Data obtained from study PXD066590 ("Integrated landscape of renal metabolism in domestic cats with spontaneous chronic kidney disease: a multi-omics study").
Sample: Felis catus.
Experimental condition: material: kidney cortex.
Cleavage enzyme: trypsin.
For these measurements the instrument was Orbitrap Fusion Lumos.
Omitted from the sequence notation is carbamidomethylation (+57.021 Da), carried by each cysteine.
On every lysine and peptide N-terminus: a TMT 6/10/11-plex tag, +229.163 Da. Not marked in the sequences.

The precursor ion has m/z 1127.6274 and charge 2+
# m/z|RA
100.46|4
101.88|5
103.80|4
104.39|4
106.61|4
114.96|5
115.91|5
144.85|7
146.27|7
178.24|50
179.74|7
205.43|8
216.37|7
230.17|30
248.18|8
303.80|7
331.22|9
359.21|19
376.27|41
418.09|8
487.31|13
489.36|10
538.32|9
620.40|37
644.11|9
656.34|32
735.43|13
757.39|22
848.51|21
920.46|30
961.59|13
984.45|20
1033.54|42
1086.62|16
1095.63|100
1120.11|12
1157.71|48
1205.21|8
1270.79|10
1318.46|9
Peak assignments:
- cleaved tag, 230.17
- a1, 331.22
- b1, 359.21
- y1, 376.27
- y2, 489.36
- internal-PVILD, 538.32
- y3, 620.40
- b4-CH4SO, 656.34
- y4, 735.43
- b5-CH4SO, 757.39
- y5, 848.51
- b6-CH4SO, 920.46
- y6, 961.59
- b6, 984.45
- b7-CH4SO, 1033.54
- prec-CH4SO++, 1095.63
- y8, 1157.71
- y9, 1270.79
Rank 1: EM(ox)VDTYLPVILDMIK (99%)
Mods: oxidation on M2 | Backbone bonds with an ion: 9 of 14 | Neutral mass: 2253.240 Da | Order not shown by the fragments: M2-Y6, P8-V9